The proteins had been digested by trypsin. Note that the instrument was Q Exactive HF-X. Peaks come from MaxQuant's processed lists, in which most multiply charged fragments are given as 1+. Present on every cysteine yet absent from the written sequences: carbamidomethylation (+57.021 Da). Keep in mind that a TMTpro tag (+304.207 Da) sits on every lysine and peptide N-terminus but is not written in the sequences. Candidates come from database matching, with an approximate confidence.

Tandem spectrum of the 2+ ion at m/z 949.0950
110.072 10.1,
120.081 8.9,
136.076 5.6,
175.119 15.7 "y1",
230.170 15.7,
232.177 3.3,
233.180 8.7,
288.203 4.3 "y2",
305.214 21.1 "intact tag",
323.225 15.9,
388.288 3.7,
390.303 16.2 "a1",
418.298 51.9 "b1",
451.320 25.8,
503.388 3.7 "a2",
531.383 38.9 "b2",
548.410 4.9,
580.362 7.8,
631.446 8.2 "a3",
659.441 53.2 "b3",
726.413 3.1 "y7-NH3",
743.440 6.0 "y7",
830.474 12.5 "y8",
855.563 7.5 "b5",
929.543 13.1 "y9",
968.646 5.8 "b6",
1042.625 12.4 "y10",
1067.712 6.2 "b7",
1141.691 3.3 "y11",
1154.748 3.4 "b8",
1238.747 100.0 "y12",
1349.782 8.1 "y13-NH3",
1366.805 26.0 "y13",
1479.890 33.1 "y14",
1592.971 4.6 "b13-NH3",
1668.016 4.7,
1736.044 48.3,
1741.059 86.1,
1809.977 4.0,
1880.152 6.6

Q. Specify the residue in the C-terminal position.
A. That is arginine (R).

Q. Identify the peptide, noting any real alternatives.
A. LLQPVIVSPSGTILR
Assignment confidence: high, 99%

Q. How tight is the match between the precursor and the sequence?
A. The expected m/z is 949.0939, making the error +1.1 ppm.